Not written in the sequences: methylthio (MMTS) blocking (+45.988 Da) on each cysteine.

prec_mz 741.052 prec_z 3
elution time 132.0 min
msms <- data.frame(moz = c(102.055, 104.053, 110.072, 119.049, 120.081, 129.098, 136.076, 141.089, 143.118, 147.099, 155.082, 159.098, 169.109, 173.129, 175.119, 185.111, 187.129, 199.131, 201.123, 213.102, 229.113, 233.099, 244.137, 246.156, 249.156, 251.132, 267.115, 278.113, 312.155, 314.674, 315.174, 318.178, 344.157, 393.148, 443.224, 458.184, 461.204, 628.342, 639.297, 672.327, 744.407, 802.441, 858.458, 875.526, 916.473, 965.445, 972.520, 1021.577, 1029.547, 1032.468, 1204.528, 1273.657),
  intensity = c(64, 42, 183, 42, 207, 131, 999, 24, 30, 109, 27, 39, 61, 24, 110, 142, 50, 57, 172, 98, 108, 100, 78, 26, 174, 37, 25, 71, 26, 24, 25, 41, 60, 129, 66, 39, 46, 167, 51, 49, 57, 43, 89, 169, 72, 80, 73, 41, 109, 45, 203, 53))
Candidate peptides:
1. YNDIDLTIDKDIYEHLIK 90%
Monoisotopic mass: 2220.1314 Da; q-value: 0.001; Protein: Glutamate--cysteine ligase (GCLC, F1NQZ9); Protein positions: 344-361; Neutral mass: 2220.134 Da; Residues whose order the peaks leave open: D5-L6, T7-I8, D9-I12, Y13-K18
Matched peaks: y(6) (802.44); y(10) (1273.66); y(12) 2+ (744.41); y(14) 2+ (858.46); y(16) 2+ (972.52); y(17) 2+ (1029.55); b(2) (278.11); b(3) (393.15); y(10)-H2O 2+ (628.34); int(NDID) (458.18); immonium E (102.06); immonium H (110.07); immonium Y (136.08)

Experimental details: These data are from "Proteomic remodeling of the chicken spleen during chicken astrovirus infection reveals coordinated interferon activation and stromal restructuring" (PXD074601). The analysed material came from Gallus gallus. The study asks how chicken astrovirus infection, linked to white chick syndrome, changes the spleen proteome. Twenty-one-day-old specific-pathogen-free White Leghorn chickens were orally infected with the virus or given PBS, and spleens taken 4 days later were compared by label-free quantitative proteomics and integrated with earlier RNA-seq data. The sample: strain: specific-pathogen-free White Leghorn; material: spleen; time: 4 days post-infection. Peptides were produced with trypsin as the protease. Spectrometer: Q Exactive.